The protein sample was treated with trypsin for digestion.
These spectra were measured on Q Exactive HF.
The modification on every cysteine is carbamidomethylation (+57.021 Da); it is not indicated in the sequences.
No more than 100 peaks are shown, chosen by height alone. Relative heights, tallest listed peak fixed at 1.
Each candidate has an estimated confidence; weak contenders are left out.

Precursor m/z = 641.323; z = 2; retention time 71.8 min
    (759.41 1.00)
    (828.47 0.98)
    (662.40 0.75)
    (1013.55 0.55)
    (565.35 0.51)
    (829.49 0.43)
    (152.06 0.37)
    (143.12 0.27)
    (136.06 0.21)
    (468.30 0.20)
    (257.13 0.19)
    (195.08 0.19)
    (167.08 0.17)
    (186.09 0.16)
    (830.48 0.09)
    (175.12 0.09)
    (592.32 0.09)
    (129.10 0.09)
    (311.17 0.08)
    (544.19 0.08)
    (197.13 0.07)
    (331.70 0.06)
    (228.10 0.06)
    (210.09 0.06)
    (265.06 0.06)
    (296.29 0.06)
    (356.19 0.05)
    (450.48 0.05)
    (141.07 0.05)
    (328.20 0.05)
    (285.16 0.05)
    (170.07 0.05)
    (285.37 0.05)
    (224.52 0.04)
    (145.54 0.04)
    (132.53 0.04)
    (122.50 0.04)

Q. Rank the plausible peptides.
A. AVGGAPS(ph)PPPPVR [0.99]

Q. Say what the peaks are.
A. 143.12 -> a(2) | 175.12 -> y(1) | 186.09 -> internal GGA | 197.13 -> internal PV | 265.06 -> internal PS(ph) | 285.16 -> b(4) | 328.20 -> a(5) | 331.70 -> y(6)(2+) | 356.19 -> b(5) | 468.30 -> y(4) | 565.35 -> y(5) | 592.32 -> precursor-H3PO4(2+) | 662.40 -> y(6) | 828.47 -> y(8)-H3PO4 | 1013.55 -> y(11)-H3PO4

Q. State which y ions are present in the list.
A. y1, y4, y5 and y6.